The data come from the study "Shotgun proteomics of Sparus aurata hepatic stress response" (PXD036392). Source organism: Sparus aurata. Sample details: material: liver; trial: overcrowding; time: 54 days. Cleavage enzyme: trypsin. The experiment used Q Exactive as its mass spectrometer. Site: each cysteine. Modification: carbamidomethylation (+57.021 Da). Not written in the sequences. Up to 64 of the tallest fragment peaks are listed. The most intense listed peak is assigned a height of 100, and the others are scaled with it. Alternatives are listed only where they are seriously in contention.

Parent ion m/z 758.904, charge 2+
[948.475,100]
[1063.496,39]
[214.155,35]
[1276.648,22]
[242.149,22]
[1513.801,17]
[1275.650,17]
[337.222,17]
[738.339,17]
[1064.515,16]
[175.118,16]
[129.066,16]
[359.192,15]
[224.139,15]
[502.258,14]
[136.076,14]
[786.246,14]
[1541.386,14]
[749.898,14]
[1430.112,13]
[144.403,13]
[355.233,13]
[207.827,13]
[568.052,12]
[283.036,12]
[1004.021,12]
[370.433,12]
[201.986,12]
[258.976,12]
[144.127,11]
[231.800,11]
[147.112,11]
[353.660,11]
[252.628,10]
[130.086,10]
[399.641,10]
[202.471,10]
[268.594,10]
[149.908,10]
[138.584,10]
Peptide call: QIIVDPLAFSEER
Estimated probability: 99%
PTMs: none | Matched intensity: 48% | Bond coverage: 6 of 12 | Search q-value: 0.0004 | Taxon: Sparus aurata | Order not shown by the fragments: Q1-I2, P6-L7, A8-E12
Explained peaks: [(175.118, "y1"), (214.155, "a2"), (224.139, "b2-H2O"), (242.149, "b2"), (337.222, "b3-H2O"), (355.233, "b3"), (738.339, "y6"), (749.898, "precursor-H2O^2"), (948.475, "y8"), (1063.496, "y9"), (1275.650, "y11"), (1276.648, "y11 M+1")]